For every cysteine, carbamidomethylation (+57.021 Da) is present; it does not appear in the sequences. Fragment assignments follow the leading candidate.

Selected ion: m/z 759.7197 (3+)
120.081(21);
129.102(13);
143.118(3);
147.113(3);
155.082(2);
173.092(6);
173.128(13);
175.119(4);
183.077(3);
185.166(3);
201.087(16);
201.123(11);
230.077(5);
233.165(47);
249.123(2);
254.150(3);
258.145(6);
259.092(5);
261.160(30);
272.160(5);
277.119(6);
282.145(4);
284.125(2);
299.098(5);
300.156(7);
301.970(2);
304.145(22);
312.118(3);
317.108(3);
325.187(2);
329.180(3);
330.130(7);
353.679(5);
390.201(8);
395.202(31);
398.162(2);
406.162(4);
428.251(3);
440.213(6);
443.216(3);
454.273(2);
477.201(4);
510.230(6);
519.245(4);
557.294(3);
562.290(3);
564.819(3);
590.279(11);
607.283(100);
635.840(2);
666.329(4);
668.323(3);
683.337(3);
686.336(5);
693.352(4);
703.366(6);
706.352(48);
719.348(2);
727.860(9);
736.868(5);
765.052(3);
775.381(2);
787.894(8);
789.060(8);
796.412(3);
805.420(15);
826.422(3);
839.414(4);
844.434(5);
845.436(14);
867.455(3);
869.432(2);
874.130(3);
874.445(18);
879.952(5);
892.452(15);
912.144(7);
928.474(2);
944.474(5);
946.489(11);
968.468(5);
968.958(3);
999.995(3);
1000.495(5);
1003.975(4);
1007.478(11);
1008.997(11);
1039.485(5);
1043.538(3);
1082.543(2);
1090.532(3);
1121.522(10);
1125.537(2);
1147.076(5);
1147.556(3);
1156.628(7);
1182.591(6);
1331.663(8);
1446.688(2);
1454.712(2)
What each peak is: immonium F = 120.081, int(EA-CO) = 173.092, y1 = 175.119, int(EA-H2O) = 183.077, int(EA) = 201.087, int(ND) = 230.077, a2 = 233.165, int(FE-CO) = 249.123, int(EE) = 259.092, b2 = 261.160, int(FE) = 277.119, int(NDS-H2O) = 299.098, y5(2+) = 304.145, int(EEA-H2O) = 312.118, int(NDS) = 317.108, int(PLN) = 325.187, int(EEA) = 330.130, y6(2+) = 353.679, b3 = 390.201, y3 = 395.202, int(FEE) = 406.162, int(ALKD) = 428.251, int(DPLN) = 440.213, int(EEAL) = 443.216, int(FEEA) = 477.201, y4 = 510.230, b4 = 519.245, a5 = 562.290, b5 = 590.279, y5 = 607.283, b11(2+) = 635.840, y12(2+) = 666.329, b12(2+) = 693.352, b6 = 703.366, y6 = 706.352, b13-H2O(2+) = 727.860, b13(2+) = 736.868, y14(2+) = 787.894, y7 = 805.420, y15(2+) = 844.434, y8-H2O = 874.445, y16(2+) = 879.952, y8 = 892.452, b8-H2O = 928.474, y17(2+) = 944.474, b8 = 946.489, y18-H2O(2+) = 999.995, y18-H2O(2+)+i = 1000.495, y9 = 1007.478, y18(2+) = 1008.997, b9 = 1043.538, y10 = 1121.522, b10 = 1156.628, y12 = 1331.663, y13 = 1446.688, b13-H2O = 1454.712
Shortlist:
  LFEEALKDPLNDSVVPDGYR (0.99)
Modifications: none
Formula: C102H157N25O34
Explained intensity: 76%
Bond coverage: 17 of 19
Residues the ladder does not order: L1-F2, G18-Y19

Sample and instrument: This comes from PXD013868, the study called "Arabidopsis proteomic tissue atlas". The specimen is from Arabidopsis thaliana. The sample: strain: Columbia-0; genotype: wild type. The protein sample was treated with trypsin for digestion. Mass spectrometer: Q Exactive HF. Fragmentation method: HCD.